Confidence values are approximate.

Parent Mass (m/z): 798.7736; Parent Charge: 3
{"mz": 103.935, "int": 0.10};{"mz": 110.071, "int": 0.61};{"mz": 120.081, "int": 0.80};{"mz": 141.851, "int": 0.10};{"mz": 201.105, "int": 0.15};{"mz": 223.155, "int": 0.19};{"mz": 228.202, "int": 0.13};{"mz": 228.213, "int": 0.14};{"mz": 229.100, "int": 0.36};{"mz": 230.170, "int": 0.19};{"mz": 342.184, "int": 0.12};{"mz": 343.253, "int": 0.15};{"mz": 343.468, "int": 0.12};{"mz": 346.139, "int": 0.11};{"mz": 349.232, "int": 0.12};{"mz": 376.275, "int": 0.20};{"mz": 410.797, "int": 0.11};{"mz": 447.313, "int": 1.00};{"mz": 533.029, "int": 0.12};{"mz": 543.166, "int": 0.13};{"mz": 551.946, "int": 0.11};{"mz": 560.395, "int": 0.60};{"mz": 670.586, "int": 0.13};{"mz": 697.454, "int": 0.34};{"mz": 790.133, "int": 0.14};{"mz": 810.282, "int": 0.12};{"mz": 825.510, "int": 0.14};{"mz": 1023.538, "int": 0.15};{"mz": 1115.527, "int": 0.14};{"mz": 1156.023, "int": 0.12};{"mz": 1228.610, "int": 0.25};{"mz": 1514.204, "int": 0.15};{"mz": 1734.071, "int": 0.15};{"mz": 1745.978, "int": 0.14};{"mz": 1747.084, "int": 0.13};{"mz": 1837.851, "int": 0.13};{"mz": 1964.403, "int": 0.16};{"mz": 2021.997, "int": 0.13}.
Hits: {"(tmt)-LM(ox)DFDTFLPMLQHIAK(tmt)": "almost certain, 98%"}
Calculated monoisotopic mass: 2393.2893 Da; Matched intensity: 63%; Cleavages seen: 8 of 15; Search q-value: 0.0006; Protein: Myosin light chain 3 (MYL3, A0A5F9C659); Protein positions: 177-192; Protein's organism: Oryctolagus cuniculus; Observed mass: 2393.299 Da
Ion assignments: 110.071 (imm(H)), 120.081 (imm(F)), 201.105 (internal PM-CO), 229.100 (internal PM), 230.170 (whole tag), 342.184 (internal LPM), 343.253 (b1), 349.232 (y4²⁺), 376.275 (y1), 447.313 (y2), 560.395 (y3), 697.454 (y4), 825.510 (y5), 1115.527 (b7), 1228.610 (b8)

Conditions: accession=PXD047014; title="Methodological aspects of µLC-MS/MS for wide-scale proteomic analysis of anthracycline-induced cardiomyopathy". The sample was taken from Oryctolagus cuniculus. LV myocardium lysed in SDC/urea, TCEP/MMTS, acetone precipitation, Lys-C/trypsin digestion, TMT 10-plex labelling and pooling, high-pH reversed-phase fractionation, microflow (HALO C18, 1 mm) or nanoflow LC on Q Exactive Plus, positive mode MS2. The protease here was trypsin. Fragmentation was carried out by HCD.